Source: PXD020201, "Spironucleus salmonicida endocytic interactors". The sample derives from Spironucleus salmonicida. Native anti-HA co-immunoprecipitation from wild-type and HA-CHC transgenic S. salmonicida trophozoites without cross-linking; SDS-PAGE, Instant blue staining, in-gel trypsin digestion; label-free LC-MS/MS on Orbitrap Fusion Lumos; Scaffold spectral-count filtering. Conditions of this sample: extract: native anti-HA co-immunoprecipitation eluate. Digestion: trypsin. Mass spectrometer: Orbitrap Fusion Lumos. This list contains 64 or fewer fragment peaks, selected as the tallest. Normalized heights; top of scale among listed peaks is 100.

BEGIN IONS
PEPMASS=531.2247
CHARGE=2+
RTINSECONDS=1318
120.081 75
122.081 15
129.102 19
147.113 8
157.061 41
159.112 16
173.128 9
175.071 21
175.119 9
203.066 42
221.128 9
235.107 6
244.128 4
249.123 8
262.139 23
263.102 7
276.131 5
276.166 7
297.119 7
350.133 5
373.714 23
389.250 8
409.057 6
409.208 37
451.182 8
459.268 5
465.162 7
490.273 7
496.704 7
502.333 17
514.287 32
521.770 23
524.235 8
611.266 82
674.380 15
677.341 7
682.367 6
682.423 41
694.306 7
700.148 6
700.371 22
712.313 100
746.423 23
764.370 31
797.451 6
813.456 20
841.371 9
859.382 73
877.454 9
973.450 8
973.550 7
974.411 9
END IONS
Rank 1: SDFTSDFDK
Match confidence: very strong, 99%
Molecular formula: C46H64N10O19 | Precursor mass error: -0.1 ppm | Share of listed intensity explained: 57% | Cleavages seen: 8 of 8 | Protein match: Dynein heavy chain (SS50377_18281, V6LE55) | Protein's organism: Spironucleus salmonicida | Order not fixed by the main ion series: none
Assignments:
147.113  y(1)+
262.139  y(2)+
409.208  y(3)+
524.235  y(4)+
611.266  y(5)+
712.313  y(6)+
859.382  y(7)+
974.411  y(8)+
203.066  b(2)+
350.133  b(3)+
451.182  b(4)+
129.102  y(1)-H2O+
244.128  y(2)-H2O+
694.306  y(6)-H2O+
841.371  y(7)-H2O+
175.071  a(2)+
221.128  int(FT-CO)
235.107  int(DF-CO)
249.123  int(FT)
263.102  int(DF)
465.162  int(SDFD)
120.081  F immonium